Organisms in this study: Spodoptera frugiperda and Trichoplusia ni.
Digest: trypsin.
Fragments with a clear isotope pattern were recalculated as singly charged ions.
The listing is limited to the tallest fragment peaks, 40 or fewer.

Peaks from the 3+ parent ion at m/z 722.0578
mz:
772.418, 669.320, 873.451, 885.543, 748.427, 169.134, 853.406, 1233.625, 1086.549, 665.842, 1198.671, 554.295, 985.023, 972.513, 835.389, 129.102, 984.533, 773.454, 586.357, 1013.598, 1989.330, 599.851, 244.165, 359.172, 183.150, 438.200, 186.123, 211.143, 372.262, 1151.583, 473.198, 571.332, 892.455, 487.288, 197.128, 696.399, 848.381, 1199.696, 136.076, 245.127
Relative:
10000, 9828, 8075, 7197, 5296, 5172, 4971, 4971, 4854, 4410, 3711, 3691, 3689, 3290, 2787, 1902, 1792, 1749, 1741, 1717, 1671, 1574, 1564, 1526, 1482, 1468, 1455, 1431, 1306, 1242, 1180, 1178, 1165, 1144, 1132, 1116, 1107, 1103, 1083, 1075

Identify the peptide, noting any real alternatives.
PVSGNVDPSLGQQISVVDKPK
Assignment confidence: near certain, 99%

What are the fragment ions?
244.165,y2 +PK
372.262,y3 +K
487.288,y4 +D
586.357,y5 +V
885.543,y8 +ISV
1013.598,y9 +Q
571.332,y10^2+ +Q
1198.671,y11 +G
599.851,y11^2+
748.427,y14^2+ +PSL
984.533,y19^2+
197.128,b2 +PV
554.295,b6
669.320,b7 +D
853.406,b9 +PS
1151.583,b12 +LGQ
129.102,y1-H2O
438.200,b5-NH3
835.389,b9-H2O
169.134,a2

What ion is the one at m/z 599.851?
The m/z 599.851 peak is y11^2+, meaning the last 11 residues (GQQISVVDKPK), charge 2+.